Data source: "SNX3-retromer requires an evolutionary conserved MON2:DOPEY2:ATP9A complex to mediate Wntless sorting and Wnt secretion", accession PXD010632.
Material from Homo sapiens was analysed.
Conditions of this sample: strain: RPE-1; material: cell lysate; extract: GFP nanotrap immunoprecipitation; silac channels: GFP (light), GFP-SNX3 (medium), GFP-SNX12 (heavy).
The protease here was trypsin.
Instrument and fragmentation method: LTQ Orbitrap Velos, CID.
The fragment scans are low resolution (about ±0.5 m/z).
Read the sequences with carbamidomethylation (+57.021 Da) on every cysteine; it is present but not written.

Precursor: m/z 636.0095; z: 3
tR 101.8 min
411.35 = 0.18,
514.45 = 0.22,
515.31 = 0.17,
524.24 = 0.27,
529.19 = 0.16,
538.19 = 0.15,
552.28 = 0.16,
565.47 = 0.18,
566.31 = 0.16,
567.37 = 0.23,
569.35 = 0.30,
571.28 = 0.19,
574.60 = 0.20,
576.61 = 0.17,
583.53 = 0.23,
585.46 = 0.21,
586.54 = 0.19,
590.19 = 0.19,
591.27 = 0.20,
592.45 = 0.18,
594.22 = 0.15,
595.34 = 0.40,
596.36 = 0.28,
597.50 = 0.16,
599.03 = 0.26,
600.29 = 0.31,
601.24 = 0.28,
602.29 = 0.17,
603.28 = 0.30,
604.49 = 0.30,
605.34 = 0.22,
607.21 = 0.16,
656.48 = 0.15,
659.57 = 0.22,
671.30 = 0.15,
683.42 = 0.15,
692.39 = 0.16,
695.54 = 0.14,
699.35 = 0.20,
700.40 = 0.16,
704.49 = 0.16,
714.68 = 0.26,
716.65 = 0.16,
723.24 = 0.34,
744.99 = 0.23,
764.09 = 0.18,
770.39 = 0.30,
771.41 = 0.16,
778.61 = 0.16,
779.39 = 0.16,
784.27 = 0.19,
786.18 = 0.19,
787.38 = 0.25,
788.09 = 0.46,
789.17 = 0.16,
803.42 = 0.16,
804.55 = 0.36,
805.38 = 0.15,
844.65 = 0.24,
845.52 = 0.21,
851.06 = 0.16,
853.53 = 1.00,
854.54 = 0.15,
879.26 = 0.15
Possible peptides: {"SLMEQDVK[Label:13C(6)15N(2)]ENEALLLR[Label:13C(6)15N(4)]": "near certain"}
Mods: a heavy SILAC label on K8 and a heavy SILAC label on R16; Calculated monoisotopic mass: 1904.9996 Da; Precursor mass error: +3.7 ppm; Share of listed intensity explained: 23%; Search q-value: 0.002; Source protein: Fermitin family homolog 2 (FERMT2, Q96AC1); Location: 258-273; Protein's organism: Homo sapiens; Order not shown by the fragments: S1-L2, D6-V7, K8-E11, L14-R16
Peak annotations:
411.35: y3
524.24: y4
552.28: y9^2+
595.34: y5
656.48: b11^2+
659.57: y11^2+
723.24: y12^2+
788.09: y13^2+
803.42: b7
853.53: y14^2+